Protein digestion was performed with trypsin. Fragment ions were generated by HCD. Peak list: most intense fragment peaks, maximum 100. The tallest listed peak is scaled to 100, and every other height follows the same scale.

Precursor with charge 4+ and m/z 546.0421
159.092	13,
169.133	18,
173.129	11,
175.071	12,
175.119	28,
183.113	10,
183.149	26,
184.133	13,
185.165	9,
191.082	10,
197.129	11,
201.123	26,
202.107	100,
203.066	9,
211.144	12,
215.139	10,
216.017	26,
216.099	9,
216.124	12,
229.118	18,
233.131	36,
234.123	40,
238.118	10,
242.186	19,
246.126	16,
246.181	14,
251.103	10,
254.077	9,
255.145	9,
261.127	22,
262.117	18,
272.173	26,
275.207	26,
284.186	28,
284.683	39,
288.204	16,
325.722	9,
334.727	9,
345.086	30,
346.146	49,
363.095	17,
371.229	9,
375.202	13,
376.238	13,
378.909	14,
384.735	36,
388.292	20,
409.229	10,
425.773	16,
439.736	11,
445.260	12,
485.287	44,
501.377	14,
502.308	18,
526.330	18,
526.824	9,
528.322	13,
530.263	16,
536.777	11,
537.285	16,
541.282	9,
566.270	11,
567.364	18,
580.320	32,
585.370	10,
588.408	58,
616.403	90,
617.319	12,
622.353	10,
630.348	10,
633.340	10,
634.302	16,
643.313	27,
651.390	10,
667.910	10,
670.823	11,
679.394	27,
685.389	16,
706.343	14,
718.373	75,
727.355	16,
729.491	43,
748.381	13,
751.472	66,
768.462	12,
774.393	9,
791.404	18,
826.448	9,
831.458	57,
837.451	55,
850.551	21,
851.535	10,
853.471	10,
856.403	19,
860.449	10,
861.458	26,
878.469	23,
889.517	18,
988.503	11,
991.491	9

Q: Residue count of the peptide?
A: Residue count: 19.

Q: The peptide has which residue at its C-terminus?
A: K (lysine).

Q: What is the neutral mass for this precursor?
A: Mass (neutral) 2180.139 Da, computed as (m/z − 1.00728) × 4.

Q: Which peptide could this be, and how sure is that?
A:
- M(+15.99)LSQPLKDSDAEVYSIIKK (prob. 99%)

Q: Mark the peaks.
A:
b2-CH4SO: 197.129
a2: 233.131
b2: 261.127
y2: 275.207
y7^3: 284.186
y6^2: 376.238
y3: 388.292
y7^2: 425.773
y4: 501.377
b10^2: 566.270
y5: 588.408
b6-CH4SO: 622.353
y6: 751.472
y15^2: 853.471

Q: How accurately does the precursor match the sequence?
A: The calculated m/z is 546.0422, so the error is -0.3 ppm.

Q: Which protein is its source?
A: Serine hydroxymethyltransferase, cytosolic (Shmt1, P50431), residues 15 to 33.